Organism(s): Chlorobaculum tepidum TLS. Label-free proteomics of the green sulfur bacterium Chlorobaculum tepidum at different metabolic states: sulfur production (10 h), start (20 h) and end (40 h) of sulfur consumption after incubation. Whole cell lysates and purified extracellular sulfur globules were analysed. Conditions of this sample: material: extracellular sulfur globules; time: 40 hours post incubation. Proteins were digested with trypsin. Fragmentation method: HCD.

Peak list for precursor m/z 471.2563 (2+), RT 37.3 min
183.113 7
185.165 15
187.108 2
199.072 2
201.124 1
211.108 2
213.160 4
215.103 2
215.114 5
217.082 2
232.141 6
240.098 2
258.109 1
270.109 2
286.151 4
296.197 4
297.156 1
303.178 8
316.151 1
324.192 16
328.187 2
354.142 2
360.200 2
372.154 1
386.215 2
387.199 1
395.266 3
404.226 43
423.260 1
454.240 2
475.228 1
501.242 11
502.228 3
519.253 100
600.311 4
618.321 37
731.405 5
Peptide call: [Gln->pyro-Glu]-QVLVDTAGR (confident, 99%)
PTMs: cyclisation to pyroglutamate on the N-terminus | Calculated monoisotopic mass: 940.4978 Da | Mass error: +0.3 ppm | Share of listed intensity explained: 95% | Cleavages seen: 6 of 8 | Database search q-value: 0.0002 | Order not shown by the fragments: Q1-V2, G8-R9
Labelled peaks: y2+ (232.141), y3+ (303.178), y4+ (404.226), y5+ (519.253), y6+ (618.321), y7+ (731.405), b2+ (211.108), b3+ (324.192), b4+ (423.260), y2-NH3+ (215.114), y3-NH3+ (286.151), y4-H2O+ (386.215), y4-NH3+ (387.199), y5-H2O+ (501.242), y5-NH3+ (502.228), y6-H2O+ (600.311), a2+ (183.113), a3+ (296.197), a4+ (395.266), int VL-CO (185.165), int VD-CO (187.108), int DT-H2O (199.072), int VL (213.160), int VD (215.103), int DT (217.082), int VDT (316.151), int LVD (328.187)